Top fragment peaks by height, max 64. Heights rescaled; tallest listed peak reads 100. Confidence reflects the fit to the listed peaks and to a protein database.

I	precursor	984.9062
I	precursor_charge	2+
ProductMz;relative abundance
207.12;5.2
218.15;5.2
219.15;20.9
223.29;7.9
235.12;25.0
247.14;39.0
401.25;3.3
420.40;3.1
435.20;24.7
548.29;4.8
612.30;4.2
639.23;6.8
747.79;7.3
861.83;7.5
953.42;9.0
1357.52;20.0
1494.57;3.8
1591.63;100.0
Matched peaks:
y2: 218.15
y4: 435.20
y5: 548.29
y9: 953.42
y12: 1357.52
y13: 1494.57
y13^2: 747.79
y15^2: 861.83
b2: 247.14
b5: 612.30
b14: 1591.63
a2: 219.15
int. PH-CO: 207.12
int. PH: 235.12
Likeliest peptide: FVMPHEC(cam)DC(cam)GSTLGC(cam)AK (confidence 99%)
Modifications: carbamidomethylation on C7, carbamidomethylation on C9 and carbamidomethylation on C15; Calculated mass: 1967.7998 Da; Matched intensity: 93%; Protein: DNA-directed RNA polymerase subunit Rpo3 (rpoD, A0A060HFP5); Location: 77-93; Species: Nitrososphaera viennensis

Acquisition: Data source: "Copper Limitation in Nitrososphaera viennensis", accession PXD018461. Organism of origin: Nitrososphaera viennensis EN76. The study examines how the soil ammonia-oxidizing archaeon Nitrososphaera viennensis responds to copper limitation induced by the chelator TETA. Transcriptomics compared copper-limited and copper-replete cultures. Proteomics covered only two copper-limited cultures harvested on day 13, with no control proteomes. Experimental condition: strain: EN76; material: cells; treatment: copper limitation (TETA chelator); time: 13 days; extract: TRIzol protein extract. Protease used: trypsin. Mass spectrometer used: Q Exactive Plus. Multiply charged fragments may be listed at their singly charged m/z, since the data were charge-deconvoluted.